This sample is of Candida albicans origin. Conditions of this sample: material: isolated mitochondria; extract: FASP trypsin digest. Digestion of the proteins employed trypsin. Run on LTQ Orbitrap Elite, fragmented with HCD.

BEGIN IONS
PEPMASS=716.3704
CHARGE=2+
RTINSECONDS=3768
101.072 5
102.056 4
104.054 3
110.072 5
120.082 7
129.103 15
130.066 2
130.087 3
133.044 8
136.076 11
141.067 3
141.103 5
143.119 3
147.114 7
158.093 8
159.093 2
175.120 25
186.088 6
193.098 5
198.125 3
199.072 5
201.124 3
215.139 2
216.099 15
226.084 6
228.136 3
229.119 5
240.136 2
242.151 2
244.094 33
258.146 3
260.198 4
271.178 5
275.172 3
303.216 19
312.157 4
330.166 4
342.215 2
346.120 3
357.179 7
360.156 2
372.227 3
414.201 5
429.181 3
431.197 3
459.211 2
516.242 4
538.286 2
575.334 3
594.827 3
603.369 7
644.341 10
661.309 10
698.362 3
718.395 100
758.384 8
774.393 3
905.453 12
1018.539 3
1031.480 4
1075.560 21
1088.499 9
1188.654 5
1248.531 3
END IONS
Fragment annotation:
175.120  y1
303.216  y2
644.341  y5
758.384  y6
905.453  y7
1018.539  y8
1075.560  y9
538.286  y9++
1188.654  y10
594.827  y10++
244.094  b2
357.179  b3
414.201  b4
158.093  y1-NH3
226.084  b2-H2O
216.099  a2
102.056  imm. E
120.082  imm. F
Candidates, best first:
  NEIGLFNPEDKR	high
Formula: C62H98N18O21 | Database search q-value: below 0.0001 | From protein: Tafazzin family protein (TAZ1, A0A1D8PIG7) | Taxon: Candida albicans | Order not shown by the fragments: N1-E2, P8-D10